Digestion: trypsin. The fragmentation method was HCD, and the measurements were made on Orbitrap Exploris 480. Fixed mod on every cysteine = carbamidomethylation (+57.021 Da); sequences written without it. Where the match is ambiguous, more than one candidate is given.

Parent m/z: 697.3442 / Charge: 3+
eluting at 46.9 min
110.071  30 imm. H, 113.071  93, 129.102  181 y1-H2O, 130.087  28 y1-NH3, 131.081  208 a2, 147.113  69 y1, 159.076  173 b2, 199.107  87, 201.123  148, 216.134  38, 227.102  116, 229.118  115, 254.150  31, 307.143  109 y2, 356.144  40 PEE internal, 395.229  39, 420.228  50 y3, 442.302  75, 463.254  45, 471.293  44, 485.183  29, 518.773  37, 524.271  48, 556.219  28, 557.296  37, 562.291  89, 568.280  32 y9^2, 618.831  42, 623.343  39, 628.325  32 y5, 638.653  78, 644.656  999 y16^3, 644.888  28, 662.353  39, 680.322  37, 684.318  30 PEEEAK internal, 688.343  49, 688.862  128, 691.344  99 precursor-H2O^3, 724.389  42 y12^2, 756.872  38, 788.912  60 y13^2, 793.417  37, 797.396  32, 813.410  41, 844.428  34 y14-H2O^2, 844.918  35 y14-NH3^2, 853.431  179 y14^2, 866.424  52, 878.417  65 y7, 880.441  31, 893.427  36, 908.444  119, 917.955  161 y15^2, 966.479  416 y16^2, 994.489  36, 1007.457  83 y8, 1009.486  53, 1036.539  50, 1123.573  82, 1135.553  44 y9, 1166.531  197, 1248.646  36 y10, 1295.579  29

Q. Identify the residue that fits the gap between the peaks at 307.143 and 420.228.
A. The step is 113.085; leucine or isoleucine (L/I) has residue mass 113.084 and matches it.

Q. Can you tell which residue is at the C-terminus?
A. Residue: lysine (K).

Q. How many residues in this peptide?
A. 18 residues.

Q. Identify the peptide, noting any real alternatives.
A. {"GTPEEEAKLKESYAHLCK": "99%"}
Probably co-isolated: ASLSKDENVYLR, 2+, precursor 697.87. Ions: y6 793.417, y7 908.444, y8 1036.539, y9 1123.573